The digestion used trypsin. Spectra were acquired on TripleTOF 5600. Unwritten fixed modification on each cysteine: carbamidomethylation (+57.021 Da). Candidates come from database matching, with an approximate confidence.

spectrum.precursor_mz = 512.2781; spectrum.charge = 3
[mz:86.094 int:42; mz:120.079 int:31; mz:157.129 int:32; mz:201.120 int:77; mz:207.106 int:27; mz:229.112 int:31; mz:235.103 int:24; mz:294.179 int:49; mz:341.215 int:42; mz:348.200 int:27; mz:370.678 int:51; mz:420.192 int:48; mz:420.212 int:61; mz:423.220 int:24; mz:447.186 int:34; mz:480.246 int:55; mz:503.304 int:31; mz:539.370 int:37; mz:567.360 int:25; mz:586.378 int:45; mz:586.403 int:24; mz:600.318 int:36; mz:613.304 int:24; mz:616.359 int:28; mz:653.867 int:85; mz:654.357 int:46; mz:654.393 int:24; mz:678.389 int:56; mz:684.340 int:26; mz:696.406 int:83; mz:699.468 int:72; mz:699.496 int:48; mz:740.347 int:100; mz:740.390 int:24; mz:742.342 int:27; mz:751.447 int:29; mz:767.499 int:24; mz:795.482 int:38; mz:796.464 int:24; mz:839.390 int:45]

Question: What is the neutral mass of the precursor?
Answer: Mass (neutral) 1533.812 Da, computed as (m/z − 1.00728) × 3.

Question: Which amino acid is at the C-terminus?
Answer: Residue: lysine (K).

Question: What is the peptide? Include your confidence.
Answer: DILRPTVPYGEFK [0.99]

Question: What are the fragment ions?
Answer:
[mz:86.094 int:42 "immonium L/I"; mz:120.079 int:31 "immonium F"; mz:157.129 int:32 "?"; mz:201.120 int:77 "a2"; mz:207.106 int:27 "?"; mz:229.112 int:31 "b2"; mz:235.103 int:24 "?"; mz:294.179 int:49 "y2"; mz:341.215 int:42 "?"; mz:348.200 int:27 "?"; mz:370.678 int:51 "y6++"; mz:420.192 int:48 "?"; mz:420.212 int:61 "y7++"; mz:423.220 int:24 "y3"; mz:447.186 int:34 "int. PYGE"; mz:480.246 int:55 "y4"; mz:503.304 int:31 "?"; mz:539.370 int:37 "?"; mz:567.360 int:25 "?"; mz:586.378 int:45 "?"; mz:586.403 int:24 "?"; mz:600.318 int:36 "?"; mz:613.304 int:24 "?"; mz:616.359 int:28 "?"; mz:653.867 int:85 "y11++"; mz:654.357 int:46 "?"; mz:654.393 int:24 "?"; mz:678.389 int:56 "b6-H2O"; mz:684.340 int:26 "?"; mz:696.406 int:83 "b6"; mz:699.468 int:72 "?"; mz:699.496 int:48 "?"; mz:740.347 int:100 "y6"; mz:740.390 int:24 "?"; mz:742.342 int:27 "?"; mz:751.447 int:29 "?"; mz:767.499 int:24 "?"; mz:795.482 int:38 "b7"; mz:796.464 int:24 "?"; mz:839.390 int:45 "?"]

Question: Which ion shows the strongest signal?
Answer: Peak at m/z 740.347, assigned y6: the last 6 residues (PYGEFK), charge 1+.

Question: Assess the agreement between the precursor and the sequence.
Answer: The calculated m/z comes out at 512.2803, for an error of -4.3 ppm.

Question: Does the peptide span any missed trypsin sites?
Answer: No.